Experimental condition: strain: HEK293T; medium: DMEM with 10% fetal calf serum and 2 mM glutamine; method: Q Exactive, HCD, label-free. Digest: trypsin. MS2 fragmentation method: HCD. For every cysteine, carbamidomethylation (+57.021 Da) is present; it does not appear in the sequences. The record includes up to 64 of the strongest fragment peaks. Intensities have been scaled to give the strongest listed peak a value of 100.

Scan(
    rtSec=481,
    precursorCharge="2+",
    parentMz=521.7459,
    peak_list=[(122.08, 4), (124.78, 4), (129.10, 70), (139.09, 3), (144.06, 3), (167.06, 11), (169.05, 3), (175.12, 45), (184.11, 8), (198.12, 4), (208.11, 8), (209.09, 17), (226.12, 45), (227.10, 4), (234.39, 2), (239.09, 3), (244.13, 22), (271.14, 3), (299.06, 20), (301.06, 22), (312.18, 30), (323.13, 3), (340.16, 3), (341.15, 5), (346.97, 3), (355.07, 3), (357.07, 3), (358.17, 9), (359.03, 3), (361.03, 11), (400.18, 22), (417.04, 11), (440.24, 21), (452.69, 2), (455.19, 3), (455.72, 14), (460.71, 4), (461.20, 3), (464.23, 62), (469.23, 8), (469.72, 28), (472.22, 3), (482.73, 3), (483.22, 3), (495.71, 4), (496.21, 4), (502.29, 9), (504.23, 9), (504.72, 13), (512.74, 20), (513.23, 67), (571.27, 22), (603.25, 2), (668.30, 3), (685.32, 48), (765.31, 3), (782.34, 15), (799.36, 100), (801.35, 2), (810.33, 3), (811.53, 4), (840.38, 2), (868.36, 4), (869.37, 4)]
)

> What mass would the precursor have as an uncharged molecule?
Mass (neutral) 1041.477 Da, computed as (m/z − 1.00728) × 2.

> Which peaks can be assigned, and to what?
175.12: y1, 312.18: y2, 440.24: y3, 571.27: y4, 685.32: y5, 799.36: y6, 400.18: y6^2+, 464.23: y7^2+, 244.13: b2, 358.17: b3, 472.22: b4, 603.25: b5, 868.36: b7, 668.30: y5-NH3, 782.34: y6-NH3, 455.72: y7-NH3^2+, 226.12: b2-H2O, 227.10: b2-NH3, 340.16: b3-H2O, 341.15: b3-NH3, 455.19: b4-NH3, 840.38: a7, 512.74: prec-H2O^2+, 513.23: prec-NH3^2+, 869.37: b7 isotope

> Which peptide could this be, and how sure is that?
1) DKNNMQHR (99%)

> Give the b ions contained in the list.
b2, b3, b4, b5 and b7.